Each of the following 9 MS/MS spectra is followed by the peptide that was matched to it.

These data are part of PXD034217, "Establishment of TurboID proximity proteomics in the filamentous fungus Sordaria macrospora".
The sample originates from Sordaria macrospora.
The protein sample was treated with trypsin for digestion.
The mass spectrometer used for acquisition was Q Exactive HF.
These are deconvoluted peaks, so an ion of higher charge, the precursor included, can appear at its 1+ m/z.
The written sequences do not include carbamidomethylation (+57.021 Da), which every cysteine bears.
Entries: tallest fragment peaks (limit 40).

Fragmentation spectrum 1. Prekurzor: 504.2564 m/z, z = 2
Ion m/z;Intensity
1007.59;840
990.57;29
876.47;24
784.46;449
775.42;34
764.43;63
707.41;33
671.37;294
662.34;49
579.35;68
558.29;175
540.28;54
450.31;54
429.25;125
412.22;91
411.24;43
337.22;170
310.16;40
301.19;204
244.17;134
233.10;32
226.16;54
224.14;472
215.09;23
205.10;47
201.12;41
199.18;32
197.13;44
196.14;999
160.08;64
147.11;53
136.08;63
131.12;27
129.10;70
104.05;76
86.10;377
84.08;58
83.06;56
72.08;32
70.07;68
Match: MTISEAVEK
Estimated probability: 90%
Explained peaks:
- 72.08: imm. V
- 84.08: imm. K-NH3
- 86.10: imm. L/I
- 104.05: imm. M
- 129.10: y1-H2O
- 147.11: y1
- 205.10: a2
- 215.09: b2-H2O
- 233.10: b2
- 662.34: y6
- 775.42: y7
- 876.47: y8

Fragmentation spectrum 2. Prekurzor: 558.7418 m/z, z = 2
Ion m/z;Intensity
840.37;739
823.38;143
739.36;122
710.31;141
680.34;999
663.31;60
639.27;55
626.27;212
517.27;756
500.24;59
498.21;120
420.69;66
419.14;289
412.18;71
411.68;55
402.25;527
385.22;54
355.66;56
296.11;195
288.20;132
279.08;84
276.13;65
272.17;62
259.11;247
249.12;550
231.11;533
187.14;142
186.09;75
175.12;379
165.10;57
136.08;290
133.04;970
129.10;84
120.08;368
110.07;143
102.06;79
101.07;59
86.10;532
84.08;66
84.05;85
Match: EFCYDNLR
Estimated probability: 99%
Explained peaks:
- 84.05: imm. E-H2O
- 86.10: imm. L/I
- 102.06: a1
- 120.08: imm. F
- 133.04: imm. C(cam)
- 136.08: imm. Y
- 175.12: y1
- 249.12: a2
- 259.11: b2-H2O
- 288.20: y2
- 385.22: y3-NH3
- 402.25: y3
- 411.68: y6-H2O^2
- 412.18: y6-NH3^2
- 419.14: b3-H2O
- 420.69: y6^2
- 500.24: y4-NH3
- 517.27: y4
- 663.31: y5-NH3
- 680.34: y5
- 840.37: y6

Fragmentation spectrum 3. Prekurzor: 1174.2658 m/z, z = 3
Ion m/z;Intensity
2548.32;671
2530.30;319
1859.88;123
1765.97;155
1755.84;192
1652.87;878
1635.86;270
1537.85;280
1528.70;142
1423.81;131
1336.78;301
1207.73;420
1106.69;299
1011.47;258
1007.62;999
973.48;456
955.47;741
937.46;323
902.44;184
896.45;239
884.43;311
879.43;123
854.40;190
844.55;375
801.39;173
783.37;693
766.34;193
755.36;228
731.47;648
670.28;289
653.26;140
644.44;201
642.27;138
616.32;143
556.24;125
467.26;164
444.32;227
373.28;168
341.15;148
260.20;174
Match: SLLGGGMGGATAPGADNTNLIDNSETVYISSLALLK
Estimated probability: 99%
Explained peaks:
- 260.20: y2
- 341.15: internal PGAD
- 373.28: y3
- 444.32: y4
- 467.26: b6-H2O
- 556.24: internal PGADNT
- 644.44: y6
- 731.47: y7
- 801.39: b10
- 844.55: y8
- 884.43: b11-H2O
- 902.44: b11
- 955.47: b12-H2O
- 973.48: b12
- 1007.62: y9
- 1106.69: y10
- 1207.73: y11
- 1336.78: y12
- 1423.81: y13
- 1528.70: b18
- 1537.85: y14
- 1635.86: y15-NH3
- 1652.87: y15
- 1755.84: b20
- 1765.97: y16
- 2530.30: y24-H2O
- 2548.32: y24

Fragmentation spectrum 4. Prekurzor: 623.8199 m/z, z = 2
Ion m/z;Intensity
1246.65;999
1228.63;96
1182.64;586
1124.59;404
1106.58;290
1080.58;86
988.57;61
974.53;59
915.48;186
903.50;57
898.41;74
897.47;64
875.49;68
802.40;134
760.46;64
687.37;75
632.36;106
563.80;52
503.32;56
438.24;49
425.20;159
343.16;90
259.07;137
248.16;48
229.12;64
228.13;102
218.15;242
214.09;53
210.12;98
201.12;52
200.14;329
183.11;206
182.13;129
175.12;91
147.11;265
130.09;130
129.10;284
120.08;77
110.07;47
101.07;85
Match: [Gln->pyro-Glu]-QM[Oxidation]IDKEATIAK
Estimated probability: 99%
Explained peaks:
- 101.07: imm. Q
- 129.10: y1-H2O
- 130.09: y1-NH3
- 147.11: y1
- 200.14: y2-H2O
- 201.12: y2-NH3
- 218.15: y2
- 259.07: b2
- 503.32: y5
- 632.36: y6
- 760.46: y7
- 875.49: y8
- 898.41: b8-H2O
- 988.57: y9

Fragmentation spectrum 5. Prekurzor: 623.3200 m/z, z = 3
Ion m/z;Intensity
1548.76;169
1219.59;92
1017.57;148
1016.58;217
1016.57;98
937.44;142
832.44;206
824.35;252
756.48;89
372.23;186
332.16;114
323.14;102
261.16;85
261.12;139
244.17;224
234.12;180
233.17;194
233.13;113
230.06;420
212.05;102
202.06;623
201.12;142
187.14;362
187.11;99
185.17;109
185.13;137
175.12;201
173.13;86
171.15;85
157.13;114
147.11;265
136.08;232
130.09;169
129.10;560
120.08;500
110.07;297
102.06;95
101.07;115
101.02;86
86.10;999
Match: GQHVDTDALVEALKEDK
Estimated probability: 90%
Explained peaks:
- 86.10: imm. L/I
- 101.07: imm. Q
- 102.06: imm. E
- 110.07: imm. H
- 129.10: y1-H2O
- 130.09: y1-NH3
- 147.11: y1
- 323.14: b3
- 824.35: b8
- 832.44: y7
- 937.44: b9

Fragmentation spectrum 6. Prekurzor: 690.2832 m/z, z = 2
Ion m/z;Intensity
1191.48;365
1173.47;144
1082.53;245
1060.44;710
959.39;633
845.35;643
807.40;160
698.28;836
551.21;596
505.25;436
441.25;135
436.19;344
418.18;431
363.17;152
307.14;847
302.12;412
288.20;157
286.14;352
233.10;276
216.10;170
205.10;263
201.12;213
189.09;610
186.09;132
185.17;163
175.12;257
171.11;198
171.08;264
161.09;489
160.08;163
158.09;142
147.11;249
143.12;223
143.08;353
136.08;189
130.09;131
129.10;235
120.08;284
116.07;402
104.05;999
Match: STMTNFFDECK
Estimated probability: 99%
Explained peaks:
- 104.05: imm. M
- 120.08: imm. F
- 129.10: y1-H2O
- 130.09: y1-NH3
- 147.11: y1
- 161.09: a2
- 171.08: b2-H2O
- 189.09: b2
- 205.10: internal TM-CO
- 216.10: internal TN
- 233.10: internal TM
- 302.12: b3-H2O
- 307.14: y2
- 363.17: internal TNF
- 418.18: y3-H2O
- 436.19: y3
- 551.21: y4
- 698.28: y5
- 845.35: y6
- 959.39: y7
- 1060.44: y8
- 1173.47: y9-H2O
- 1191.48: y9

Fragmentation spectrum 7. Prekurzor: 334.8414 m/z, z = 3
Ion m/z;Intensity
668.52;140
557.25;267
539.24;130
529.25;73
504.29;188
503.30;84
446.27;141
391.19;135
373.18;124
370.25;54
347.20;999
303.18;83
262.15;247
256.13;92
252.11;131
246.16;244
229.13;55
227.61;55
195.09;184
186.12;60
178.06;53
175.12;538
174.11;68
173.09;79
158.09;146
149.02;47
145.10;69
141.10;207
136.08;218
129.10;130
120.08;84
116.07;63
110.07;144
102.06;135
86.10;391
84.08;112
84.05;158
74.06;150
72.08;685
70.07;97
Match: GHGFTGVTAR
Estimated probability: 99%
Explained peaks:
- 72.08: imm. V
- 74.06: imm. T
- 110.07: imm. H
- 120.08: imm. F
- 145.10: internal TA-CO
- 158.09: y1-NH3
- 173.09: internal TA
- 174.11: y3^2
- 175.12: y1
- 195.09: b2
- 229.13: y2-NH3
- 246.16: y2
- 252.11: b3
- 347.20: y3
- 446.27: y4
- 503.30: y5
- 529.25: a6
- 539.24: b6-H2O
- 557.25: b6

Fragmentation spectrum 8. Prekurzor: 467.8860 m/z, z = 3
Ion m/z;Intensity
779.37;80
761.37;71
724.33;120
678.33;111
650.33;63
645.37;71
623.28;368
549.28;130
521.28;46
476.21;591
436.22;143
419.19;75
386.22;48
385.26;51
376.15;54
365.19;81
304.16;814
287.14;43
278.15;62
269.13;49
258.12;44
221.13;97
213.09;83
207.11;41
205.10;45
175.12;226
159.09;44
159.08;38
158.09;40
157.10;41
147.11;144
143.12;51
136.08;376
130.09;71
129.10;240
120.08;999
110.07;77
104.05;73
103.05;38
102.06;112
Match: KWAYETFGDER
Estimated probability: 99%
Explained peaks:
- 102.06: imm. E
- 120.08: imm. F
- 136.08: imm. Y
- 158.09: b2^2
- 159.09: imm. W
- 175.12: y1
- 205.10: internal FG
- 258.12: internal WA
- 287.14: y2-NH3
- 304.16: y2
- 386.22: b3
- 419.19: y3
- 476.21: y4
- 549.28: b4
- 623.28: y5
- 650.33: a5
- 678.33: b5
- 724.33: y6
- 761.37: b6-H2O
- 779.37: b6

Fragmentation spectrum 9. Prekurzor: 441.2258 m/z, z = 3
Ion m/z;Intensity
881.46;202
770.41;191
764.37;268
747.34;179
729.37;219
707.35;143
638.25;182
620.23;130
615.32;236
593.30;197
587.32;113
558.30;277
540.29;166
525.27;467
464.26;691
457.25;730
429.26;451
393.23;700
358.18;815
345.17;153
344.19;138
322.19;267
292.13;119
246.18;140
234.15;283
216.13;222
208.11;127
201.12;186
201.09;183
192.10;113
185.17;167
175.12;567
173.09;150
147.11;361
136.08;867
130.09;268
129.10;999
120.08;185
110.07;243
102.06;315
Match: RSNVTGNEAAFR
Estimated probability: 99%
Explained peaks:
- 102.06: imm. E
- 120.08: imm. F
- 173.09: internal EA-CO
- 175.12: y1
- 201.09: internal EA
- 201.12: internal VT
- 322.19: y2
- 345.17: y6-H2O^2
- 358.18: b3
- 393.23: y3
- 429.26: a4
- 457.25: b4
- 464.26: y4
- 540.29: b5-H2O
- 558.30: b5
- 587.32: a6
- 593.30: y5
- 615.32: b6
- 707.35: y6
- 729.37: b7
- 747.34: y7-NH3
- 764.37: y7